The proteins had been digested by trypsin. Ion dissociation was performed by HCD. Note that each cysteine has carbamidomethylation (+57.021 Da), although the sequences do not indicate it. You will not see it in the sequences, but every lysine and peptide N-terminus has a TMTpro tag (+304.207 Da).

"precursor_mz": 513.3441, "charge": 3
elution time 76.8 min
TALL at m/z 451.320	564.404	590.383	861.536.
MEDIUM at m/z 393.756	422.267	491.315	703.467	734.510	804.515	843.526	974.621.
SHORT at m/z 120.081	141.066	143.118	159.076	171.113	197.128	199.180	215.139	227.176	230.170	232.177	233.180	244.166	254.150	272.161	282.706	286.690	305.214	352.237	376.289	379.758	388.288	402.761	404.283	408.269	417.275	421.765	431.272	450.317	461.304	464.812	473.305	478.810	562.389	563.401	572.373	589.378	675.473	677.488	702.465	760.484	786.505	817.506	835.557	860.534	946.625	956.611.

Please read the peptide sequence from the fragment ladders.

A precursor at m/z 513.3441 with charge 3+ means a neutral mass of 1537.010 Da.

y ladder, read from the C-terminal end, beginning with water plus a proton (19.018):
y1 451.320: +432.302 = K(+304.21)
y2 564.404: +113.084 = L/I
y3 677.488: +113.084 = L/I
y4 734.510: +57.022 = G
y5 835.557: +101.047 = T
From the final y ion to the full peptide (MH+): 702.46 = an open gap

Starting from a proton (1.007), the b series reads from the N-terminus:
b1 404.283: +403.276 = V with the terminal +304.21
b2 491.315: +87.032 = S
b3 590.383: +99.068 = V
b4 703.467: +113.084 = L/I
b5 804.515: +101.048 = T
b6 861.536: +57.021 = G
b7 974.621: +113.085 = L/I
Delta (MH+ - H2O - last b): 545.39 = perhaps K(+304.21) + L/I (order unknown)

For the matched peptide, VSVLTGIIK, the calculated mass is 1537.010 Da. Note that the steps do not separate L from I.

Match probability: 99%
Fragment matches:
141.066  int. TG-H2O
143.118  int. GI-CO
159.076  int. TG
171.113  int. GI
197.128  int. LT-H2O
199.180  int. II-CO
215.139  int. LT
227.176  int. II
254.150  int. LTG-H2O
272.161  int. LTG
282.706  y2^2
305.214  cleaved tag
376.289  a1
404.283  b1
451.320  y1
473.305  b2-H2O
491.315  b2
562.389  a3
564.404  y2
572.373  b3-H2O
590.383  b3
675.473  a4
677.488  y3
703.467  b4
734.510  y4
786.505  b5-H2O
804.515  b5
835.557  y5
843.526  b6-H2O
861.536  b6
946.625  a7
956.611  b7-H2O
974.621  b7